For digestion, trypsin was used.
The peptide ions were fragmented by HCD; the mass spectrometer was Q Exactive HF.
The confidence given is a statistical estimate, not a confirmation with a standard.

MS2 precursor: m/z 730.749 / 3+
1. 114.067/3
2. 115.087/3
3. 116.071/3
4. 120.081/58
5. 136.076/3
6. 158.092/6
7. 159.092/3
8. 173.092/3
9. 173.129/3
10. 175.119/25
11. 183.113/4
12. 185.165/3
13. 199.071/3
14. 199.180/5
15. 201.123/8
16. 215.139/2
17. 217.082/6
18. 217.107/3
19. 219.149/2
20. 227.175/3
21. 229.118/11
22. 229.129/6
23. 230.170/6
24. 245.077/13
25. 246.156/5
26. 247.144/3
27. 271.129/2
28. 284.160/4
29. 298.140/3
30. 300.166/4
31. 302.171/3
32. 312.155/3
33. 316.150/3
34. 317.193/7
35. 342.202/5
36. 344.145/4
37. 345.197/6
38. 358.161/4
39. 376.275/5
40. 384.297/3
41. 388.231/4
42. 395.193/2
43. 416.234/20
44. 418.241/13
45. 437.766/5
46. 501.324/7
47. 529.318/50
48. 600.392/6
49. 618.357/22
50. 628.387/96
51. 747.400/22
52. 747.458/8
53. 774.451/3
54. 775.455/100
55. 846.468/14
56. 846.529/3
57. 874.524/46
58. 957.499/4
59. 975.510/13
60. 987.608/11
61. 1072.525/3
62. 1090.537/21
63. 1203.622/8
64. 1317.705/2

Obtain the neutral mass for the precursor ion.
2189.225 Da, obtained as 3 × (m/z − 1.00728).

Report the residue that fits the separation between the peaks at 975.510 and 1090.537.
Observed 115.027, residue mass 115.027, matched to aspartate (D).

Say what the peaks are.
y1 at 175.119, y2 at 246.156, y3 at 317.193, y4 at 418.241, y6 at 618.357, y7 at 747.400, y8 at 846.468, y9 at 975.510, y10 at 1090.537, y11 at 1203.622, b1 at 345.197, b2 at 416.234, b3 at 529.318, b4 at 628.387, b5 at 775.455, b6 at 874.524, b7 at 987.608, y1-NH3 at 158.092, y2-NH3 at 229.129, y3-NH3 at 300.166, y9-H2O at 957.499, y10-H2O at 1072.525, a3 at 501.324, a4 at 600.392, a5 at 747.458, a6 at 846.529, internal-TA at 173.092, internal-SL-CO at 173.129, internal-SL-H2O at 183.113, internal-ES-H2O at 199.071, internal-LI-CO at 199.180, internal-SL at 201.123, internal-LT at 215.139, internal-ES at 217.082, internal-VF-CO at 219.149, internal-LI at 227.175, internal-ID at 229.118, internal-DE at 245.077, internal-VF at 247.144, internal-SLT-H2O at 284.160, internal-VES-H2O at 298.140, internal-SLT at 302.171, internal-VES at 316.150, internal-LID at 342.202, internal-DEV at 344.145, internal-IDE at 358.161, F immonium at 120.081, intact tag at 230.170

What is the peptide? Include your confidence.
(tmt)-DALVFVLIDEVESLTAAR
ID confidence: secure, 99%

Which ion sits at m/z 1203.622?
Ion: y11. m/z: 1203.622. Corresponds to the last 11 residues (IDEVESLTAAR), charge 1+.

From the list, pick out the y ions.
y1, y2, y3, y4, y6, y7, y8, y9, y10 and y11.